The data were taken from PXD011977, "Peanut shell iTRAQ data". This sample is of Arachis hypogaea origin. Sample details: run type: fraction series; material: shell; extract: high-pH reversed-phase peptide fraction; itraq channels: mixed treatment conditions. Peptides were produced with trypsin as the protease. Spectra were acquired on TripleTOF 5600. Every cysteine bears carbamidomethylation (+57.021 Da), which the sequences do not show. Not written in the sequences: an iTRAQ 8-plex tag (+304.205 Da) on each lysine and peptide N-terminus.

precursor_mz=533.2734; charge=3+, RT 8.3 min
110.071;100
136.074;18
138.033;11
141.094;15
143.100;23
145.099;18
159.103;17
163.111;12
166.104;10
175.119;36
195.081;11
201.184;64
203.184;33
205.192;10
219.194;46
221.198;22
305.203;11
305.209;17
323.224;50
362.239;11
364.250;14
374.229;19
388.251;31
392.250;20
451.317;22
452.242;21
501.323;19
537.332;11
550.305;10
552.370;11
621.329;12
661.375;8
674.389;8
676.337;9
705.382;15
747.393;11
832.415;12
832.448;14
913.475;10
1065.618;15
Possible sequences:
- M(ox)IHQM(ox)AVFER [90%]
Modifications: oxidation on M1 and oxidation on M5
Chemical formula: C62[13C]7H112N19[15N]O19S2
Theoretical neutral mass: 1596.8059 Da
Share of listed intensity explained: 24%
Cleavages seen: 4 of 9
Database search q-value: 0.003
Ions assigned:
110.07,imm. H
175.12,y1
452.24,b1
537.33,a2
550.31,y4
621.33,y5
674.39,a3